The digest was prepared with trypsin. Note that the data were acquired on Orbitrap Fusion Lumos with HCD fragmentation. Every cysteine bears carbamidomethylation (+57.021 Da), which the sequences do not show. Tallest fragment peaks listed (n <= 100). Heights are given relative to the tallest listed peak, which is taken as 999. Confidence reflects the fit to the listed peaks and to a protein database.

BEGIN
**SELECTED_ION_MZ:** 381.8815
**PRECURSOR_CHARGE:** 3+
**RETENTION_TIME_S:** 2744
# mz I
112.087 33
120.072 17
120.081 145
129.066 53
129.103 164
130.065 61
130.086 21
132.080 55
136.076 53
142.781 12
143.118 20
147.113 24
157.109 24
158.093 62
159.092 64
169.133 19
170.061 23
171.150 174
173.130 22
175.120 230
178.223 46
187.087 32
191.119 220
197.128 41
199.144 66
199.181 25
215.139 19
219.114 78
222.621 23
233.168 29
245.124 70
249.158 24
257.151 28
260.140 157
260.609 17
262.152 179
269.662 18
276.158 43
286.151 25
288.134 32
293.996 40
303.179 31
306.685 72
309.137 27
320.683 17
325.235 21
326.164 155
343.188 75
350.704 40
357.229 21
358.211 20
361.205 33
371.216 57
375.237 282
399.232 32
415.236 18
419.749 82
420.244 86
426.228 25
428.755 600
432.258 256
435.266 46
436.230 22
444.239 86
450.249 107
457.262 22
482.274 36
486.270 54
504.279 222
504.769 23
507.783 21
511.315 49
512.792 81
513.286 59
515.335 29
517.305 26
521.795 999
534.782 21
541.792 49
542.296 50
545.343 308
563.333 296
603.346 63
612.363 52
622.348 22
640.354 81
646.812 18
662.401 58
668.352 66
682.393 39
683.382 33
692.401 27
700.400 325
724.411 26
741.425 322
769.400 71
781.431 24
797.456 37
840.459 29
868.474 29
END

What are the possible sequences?
TWRPVEISR
Confidence: 0.99

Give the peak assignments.
175.120: y1+ | 262.152: y2+ | 375.237: y3+ | 504.279: y4+ | 603.346: y5+ | 700.400: y6+ | 350.704: y6++ | 428.755: y7++ | 521.795: y8++ | 288.134: b2+ | 444.239: b3+ | 222.621: b3++ | 640.354: b5+ | 320.683: b5++ | 769.400: b6+ | 157.109: y1-H2O+ | 158.093: y1-NH3+ | 245.124: y2-NH3+ | 357.229: y3-H2O+ | 358.211: y3-NH3+ | 486.270: y4-H2O+ | 682.393: y6-H2O+ | 683.382: y6-NH3+ | 419.749: y7-H2O++ | 420.244: y7-NH3++ | 512.792: y8-H2O++ | 513.286: y8-NH3++ | 426.228: b3-H2O+ | 622.348: b5-H2O+ | 260.140: a2+ | 612.363: a5+ | 169.133: int PV-CO | 197.128: int PV | 343.188: int WR | 482.274: int RPVE | 112.087: imm. R-NH3 | 159.092: imm. W

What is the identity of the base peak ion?
m/z 521.795: y8++, the last 8 residues (WRPVEISR), charge 2+.

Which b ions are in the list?
b2, b3, b5 and b6.

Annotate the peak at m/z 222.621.
The peak at m/z 222.621 is assigned to b3++, which represents the first 3 residues (TWR), charge 2+.